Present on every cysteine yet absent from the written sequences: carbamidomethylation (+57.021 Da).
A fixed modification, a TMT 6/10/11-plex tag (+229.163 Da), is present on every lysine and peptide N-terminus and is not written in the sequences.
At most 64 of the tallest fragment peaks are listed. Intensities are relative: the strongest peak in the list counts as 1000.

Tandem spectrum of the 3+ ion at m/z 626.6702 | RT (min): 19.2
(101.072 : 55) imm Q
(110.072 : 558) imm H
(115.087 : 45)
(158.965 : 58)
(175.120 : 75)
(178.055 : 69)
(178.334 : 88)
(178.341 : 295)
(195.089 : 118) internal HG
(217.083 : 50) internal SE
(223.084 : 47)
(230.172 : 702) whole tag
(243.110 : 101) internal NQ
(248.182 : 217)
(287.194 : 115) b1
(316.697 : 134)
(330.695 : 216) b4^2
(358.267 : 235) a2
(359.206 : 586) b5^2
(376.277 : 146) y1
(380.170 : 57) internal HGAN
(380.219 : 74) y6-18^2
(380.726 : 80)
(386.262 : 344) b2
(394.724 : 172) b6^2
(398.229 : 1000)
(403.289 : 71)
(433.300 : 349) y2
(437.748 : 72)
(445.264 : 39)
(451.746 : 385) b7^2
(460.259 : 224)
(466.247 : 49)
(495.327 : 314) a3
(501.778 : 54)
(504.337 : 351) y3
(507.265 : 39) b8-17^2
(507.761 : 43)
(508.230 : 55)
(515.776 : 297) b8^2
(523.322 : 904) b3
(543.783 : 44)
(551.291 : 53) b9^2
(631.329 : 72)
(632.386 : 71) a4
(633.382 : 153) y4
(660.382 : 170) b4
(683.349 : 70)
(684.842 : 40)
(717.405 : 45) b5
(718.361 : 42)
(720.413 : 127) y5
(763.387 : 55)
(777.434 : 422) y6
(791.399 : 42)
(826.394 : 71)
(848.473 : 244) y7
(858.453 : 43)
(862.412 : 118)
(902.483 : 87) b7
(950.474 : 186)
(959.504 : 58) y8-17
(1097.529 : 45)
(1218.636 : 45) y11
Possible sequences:
  GVHHGANQAGSEAGK | confident, 99%
Modifications: only the fixed ones
Chemical formula: C73[13C]8H130N24[15N]2O25
Precursor mass error: -1.2 ppm
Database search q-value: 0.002
Source protein: Suprabasin (SBSN, Q6UWP8)
Observed mass: 1876.989 Da
Specificity: one end was not made by the enzyme
Stretches of unproven order: none

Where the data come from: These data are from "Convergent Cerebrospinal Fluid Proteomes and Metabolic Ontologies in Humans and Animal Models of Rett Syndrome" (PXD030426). Species in the dataset: Homo sapiens and Rattus norvegicus. For digestion, trypsin was used. Spectra were recorded on Orbitrap Fusion Lumos using HCD fragmentation.